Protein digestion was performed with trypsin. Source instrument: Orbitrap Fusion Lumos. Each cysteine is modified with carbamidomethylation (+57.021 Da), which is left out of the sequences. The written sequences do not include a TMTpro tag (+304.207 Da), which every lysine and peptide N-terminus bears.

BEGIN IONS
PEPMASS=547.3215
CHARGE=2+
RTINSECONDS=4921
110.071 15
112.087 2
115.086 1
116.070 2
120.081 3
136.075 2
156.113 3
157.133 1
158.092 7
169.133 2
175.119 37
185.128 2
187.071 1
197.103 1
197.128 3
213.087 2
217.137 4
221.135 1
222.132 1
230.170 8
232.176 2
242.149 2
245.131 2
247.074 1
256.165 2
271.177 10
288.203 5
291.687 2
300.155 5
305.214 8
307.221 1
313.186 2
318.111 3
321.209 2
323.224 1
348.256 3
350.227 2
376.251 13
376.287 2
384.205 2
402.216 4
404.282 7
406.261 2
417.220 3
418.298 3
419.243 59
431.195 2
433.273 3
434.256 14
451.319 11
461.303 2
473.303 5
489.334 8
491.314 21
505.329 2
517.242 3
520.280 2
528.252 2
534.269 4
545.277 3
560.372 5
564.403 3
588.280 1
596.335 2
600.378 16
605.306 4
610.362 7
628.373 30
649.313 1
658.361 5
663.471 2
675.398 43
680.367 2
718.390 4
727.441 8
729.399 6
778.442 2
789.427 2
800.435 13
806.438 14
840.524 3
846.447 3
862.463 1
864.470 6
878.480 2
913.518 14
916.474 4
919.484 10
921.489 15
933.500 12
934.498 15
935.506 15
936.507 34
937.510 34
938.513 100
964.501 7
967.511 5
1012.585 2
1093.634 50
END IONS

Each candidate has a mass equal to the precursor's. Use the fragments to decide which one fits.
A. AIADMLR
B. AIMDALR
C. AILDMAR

AIADMLR, option A. A count of matched b and y ions gives 11 for A, 7 for B and 5 for C.

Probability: 99%
Fragment annotation:
- y1, 175.119
- y2, 288.203
- y3, 419.243
- y4, 534.269
- y5, 605.306
- y6, 718.390
- b1, 376.251
- b2, 489.334
- b3, 560.372
- b4, 675.398
- b5, 806.438
- y1-NH3, 158.092
- y2-NH3, 271.177
- y3-NH3, 402.216
- y4-NH3, 517.242
- y5-NH3, 588.280
- a1, 348.256
- a5, 778.442
- precursor, 1093.634
- int. IAD, 300.155
- int. ADM, 318.111
- int. IADM, 431.195
- imm(R-NH3), 112.087
- cleaved tag, 305.214
Probable co-eluting peptide: VSHVLAALQAGNR (3+), giving y4 417.220, b2 491.314, y5 545.277, b3 628.373, y6 658.361, b4 727.441, y7 729.399, y8 800.435, b5 840.524, y9 913.518, y10 1012.585